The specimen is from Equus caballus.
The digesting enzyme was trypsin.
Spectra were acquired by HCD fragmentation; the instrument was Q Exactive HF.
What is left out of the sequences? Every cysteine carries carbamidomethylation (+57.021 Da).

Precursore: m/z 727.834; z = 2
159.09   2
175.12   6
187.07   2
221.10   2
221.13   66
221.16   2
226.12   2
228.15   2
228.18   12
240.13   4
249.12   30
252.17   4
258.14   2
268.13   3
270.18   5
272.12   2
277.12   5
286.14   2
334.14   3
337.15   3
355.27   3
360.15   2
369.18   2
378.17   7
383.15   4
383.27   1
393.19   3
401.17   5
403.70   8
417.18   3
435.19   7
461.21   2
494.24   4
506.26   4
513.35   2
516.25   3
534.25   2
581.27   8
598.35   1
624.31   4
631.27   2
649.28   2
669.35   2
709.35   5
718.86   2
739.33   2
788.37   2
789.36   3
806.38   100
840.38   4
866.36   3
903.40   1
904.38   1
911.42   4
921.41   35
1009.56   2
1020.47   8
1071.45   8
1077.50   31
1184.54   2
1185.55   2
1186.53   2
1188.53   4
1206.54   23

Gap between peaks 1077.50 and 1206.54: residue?
A gap of 129.04 fits glutamate (E), residue mass 129.04.

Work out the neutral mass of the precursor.
1453.653 Da [(m/z − 1.00728) × 2].

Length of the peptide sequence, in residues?
The peptide has 13 residues.

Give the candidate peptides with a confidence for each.
TFEGVDPQSTSMR
Probability: 99%

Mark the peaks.
175.12 [y1] | 187.07 [internal EG] | 221.13 [a2] | 226.12 [internal PQ] | 249.12 [b2] | 268.13 [internal EGV-H2O] | 272.12 [internal GVD] | 277.12 [internal FE] | 286.14 [internal EGV] | 334.14 [internal FEG] | 360.15 [b3-H2O] | 369.18 [internal GVDP] | 378.17 [b3] | 393.19 [y3] | 401.17 [internal EGVD] | 403.70 [y7++] | 417.18 [b4-H2O] | 435.19 [b4] | 461.21 [y8++] | 494.24 [y4] | 506.26 [a5] | 516.25 [b5-H2O] | 534.25 [b5] | 581.27 [y5] | 631.27 [b6-H2O] | 649.28 [b6] | 788.37 [y7-H2O] | 789.36 [y7-NH3] | 806.38 [y7] | 903.40 [y8-H2O] | 904.38 [y8-NH3] | 921.41 [y8] | 1020.47 [y9] | 1077.50 [y10] | 1188.53 [y11-H2O] | 1206.54 [y11]

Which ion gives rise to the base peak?
The ion y7 accounts for m/z 806.38: the last 7 residues (PQSTSMR), charge 1+.